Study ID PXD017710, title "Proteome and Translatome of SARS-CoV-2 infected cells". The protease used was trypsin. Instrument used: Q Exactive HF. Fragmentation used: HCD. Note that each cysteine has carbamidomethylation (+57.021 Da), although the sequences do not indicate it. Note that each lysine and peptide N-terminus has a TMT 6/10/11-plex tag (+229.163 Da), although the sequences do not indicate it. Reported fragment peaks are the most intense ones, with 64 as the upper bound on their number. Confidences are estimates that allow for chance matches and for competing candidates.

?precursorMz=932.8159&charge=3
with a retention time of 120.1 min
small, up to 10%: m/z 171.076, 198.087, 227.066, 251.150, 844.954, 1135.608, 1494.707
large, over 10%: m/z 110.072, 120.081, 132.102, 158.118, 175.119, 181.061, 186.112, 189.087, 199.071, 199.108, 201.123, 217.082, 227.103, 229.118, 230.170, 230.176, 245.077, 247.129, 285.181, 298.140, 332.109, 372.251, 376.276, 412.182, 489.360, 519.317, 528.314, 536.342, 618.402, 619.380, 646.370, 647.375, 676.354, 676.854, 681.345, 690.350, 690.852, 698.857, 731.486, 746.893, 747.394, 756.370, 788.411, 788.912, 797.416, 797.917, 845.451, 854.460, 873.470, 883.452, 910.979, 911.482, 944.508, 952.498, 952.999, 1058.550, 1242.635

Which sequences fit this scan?
AAFQPEANPSHLTLNTALVESEDL (almost certain)

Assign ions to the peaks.
647.375: b4
110.072: imm(H)
1058.550: b8
230.170: tag ion
788.912: b13-NH3++
217.082: int ES
519.317: b3
952.999: b16-NH3++
788.411: b13-H2O++
199.071: int ES-H2O
747.394: b12++ M+1
797.917: b13++ M+1
690.852: b11++ M+1
247.129: y2
911.482: b15++ M+1
227.103: int PE
1242.635: b10
681.345: b11-H2O++
690.350: b11++
873.470: b6
797.416: b13++
229.118: y2-H2O
746.893: b12++
944.508: b7
189.087: int ES-CO
132.102: y1
332.109: int SED
845.451: b14-NH3++
245.077: int ED
120.081: imm(F)
199.108: int PE-CO
298.140: int PEA
412.182: int PEAN
619.380: a4
910.979: b15++
952.498: b16-H2O++
227.066: int ED-H2O
251.150: int HL
844.954: b14-H2O++

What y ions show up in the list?
y1 and y2.